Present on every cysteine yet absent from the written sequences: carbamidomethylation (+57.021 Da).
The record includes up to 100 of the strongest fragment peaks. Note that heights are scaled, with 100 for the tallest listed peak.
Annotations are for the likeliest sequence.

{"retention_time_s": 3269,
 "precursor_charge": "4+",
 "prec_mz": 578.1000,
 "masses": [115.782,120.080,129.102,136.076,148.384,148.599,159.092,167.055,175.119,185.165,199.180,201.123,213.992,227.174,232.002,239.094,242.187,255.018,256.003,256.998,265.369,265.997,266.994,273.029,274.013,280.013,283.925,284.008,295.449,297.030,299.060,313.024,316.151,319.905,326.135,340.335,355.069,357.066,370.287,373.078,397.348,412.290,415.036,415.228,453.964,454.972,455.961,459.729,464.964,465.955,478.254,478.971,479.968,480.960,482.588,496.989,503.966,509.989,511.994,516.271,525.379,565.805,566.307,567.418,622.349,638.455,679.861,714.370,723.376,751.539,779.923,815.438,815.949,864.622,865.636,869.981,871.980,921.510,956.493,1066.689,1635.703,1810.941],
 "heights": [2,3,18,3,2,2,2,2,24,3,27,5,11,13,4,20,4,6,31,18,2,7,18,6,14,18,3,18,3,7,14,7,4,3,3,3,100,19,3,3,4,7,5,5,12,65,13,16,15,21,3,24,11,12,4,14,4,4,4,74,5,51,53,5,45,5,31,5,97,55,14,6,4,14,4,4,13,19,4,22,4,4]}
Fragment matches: 723.376: y12^2, 516.271: y8^2, 751.539: b7, 566.307: y9^2 iso1, 565.805: y9^2, 622.349: y10^2, 679.861: y11^2, 199.180: a2, 175.119: y1, 1066.689: b10, 921.510: y16^2, 459.729: y7^2, 864.622: b8, 779.923: y13^2, 227.174: b2, 871.980: y15^2, 412.290: int(KVLA), 815.438: y14^2, 714.370: y12-H2O^2, 567.418: b5, 415.228: y10^3, 201.123: int(IS), 242.187: int(LK), 316.151: int(ISD), 482.588: y12^3, 136.076: Imm-Y
Sequence: LLLKVLAISDLVIYRTHADR (99%)
Molecular formula: C106H181N29O28
Precursor mass error: +3.4 ppm
Explained intensity: 50%
Protein match: Zinc finger FYVE domain-containing protein 1 (ZFYVE1, Q9HBF4)
Observed mass: 2308.371 Da

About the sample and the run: The sample originates from Homo sapiens. The enzyme used for digestion was trypsin. Method used for fragmentation: HCD.